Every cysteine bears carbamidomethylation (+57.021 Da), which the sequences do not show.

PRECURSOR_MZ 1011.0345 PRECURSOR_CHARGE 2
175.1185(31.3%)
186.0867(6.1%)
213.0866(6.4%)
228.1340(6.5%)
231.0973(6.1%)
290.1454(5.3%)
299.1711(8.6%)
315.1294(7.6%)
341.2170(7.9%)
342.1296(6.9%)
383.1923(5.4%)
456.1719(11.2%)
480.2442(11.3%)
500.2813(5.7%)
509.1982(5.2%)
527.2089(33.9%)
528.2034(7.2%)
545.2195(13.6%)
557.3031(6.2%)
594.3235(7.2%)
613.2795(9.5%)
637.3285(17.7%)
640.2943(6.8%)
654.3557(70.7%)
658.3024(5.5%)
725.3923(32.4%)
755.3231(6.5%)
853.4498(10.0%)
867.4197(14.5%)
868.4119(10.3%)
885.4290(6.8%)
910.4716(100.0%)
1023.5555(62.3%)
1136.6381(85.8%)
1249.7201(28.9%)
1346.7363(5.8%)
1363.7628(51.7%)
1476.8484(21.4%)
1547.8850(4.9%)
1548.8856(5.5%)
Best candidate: ETENALNILLGQAPGPIDR, very strong, 99%
Monoisotopic mass: 2020.0589 Da
Mass error: -2.2 ppm
Matched intensity: 95%
Bond coverage: 15 of 18
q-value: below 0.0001
From protein: RND efflux system, outer membrane lipoprotein, NodT family (Fjoh_4130, A5FCD2)
Organism: Flavobacterium johnsoniae
Stretches of unproven order: E1-T2, E3-N4, P16-I17
Fragment assignments: 175.1185 -> y(1) +R, 290.1454 -> y(2) +D, 500.2813 -> y(4) +PI, 557.3031 -> y(5) +G, 654.3557 -> y(6) +P, 725.3923 -> y(7) +A, 853.4498 -> y(8) +Q, 910.4716 -> y(9) +G, 1023.5555 -> y(10) +L, 1136.6381 -> y(11) +L, 1249.7201 -> y(12) +I, 1363.7628 -> y(13) +N, 1476.8484 -> y(14) +L, 1547.8850 -> y(15) +A, 231.0973 -> b(2) +ET, 545.2195 -> b(5) +ENA, 658.3024 -> b(6) +L, 885.4290 -> b(8) +NI, 637.3285 -> y(6)-NH3, 1346.7363 -> y(13)-NH3, 213.0866 -> b(2)-H2O, 342.1296 -> b(3)-H2O, 456.1719 -> b(4)-H2O, 527.2089 -> b(5)-H2O, 640.2943 -> b(6)-H2O, 755.3231 -> b(7)-NH3, 867.4197 -> b(8)-H2O, 186.0867 -> NA internal, 228.1340 -> LN internal, 299.1711 -> NAL internal, 315.1294 -> ENA internal, 341.2170 -> LNI internal, 383.1923 -> GPID internal, 480.2442 -> PGPID internal, 1548.8856 -> y(15) iso1

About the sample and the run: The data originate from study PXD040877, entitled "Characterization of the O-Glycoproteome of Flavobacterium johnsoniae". The biological material was derived from Flavobacterium johnsoniae UW101. Recorded for this sample: strain: UW101; extract: SDS-PAGE gel bands, trypsin digest. Digestion enzyme: trypsin. Spectrometer: Orbitrap Fusion Lumos.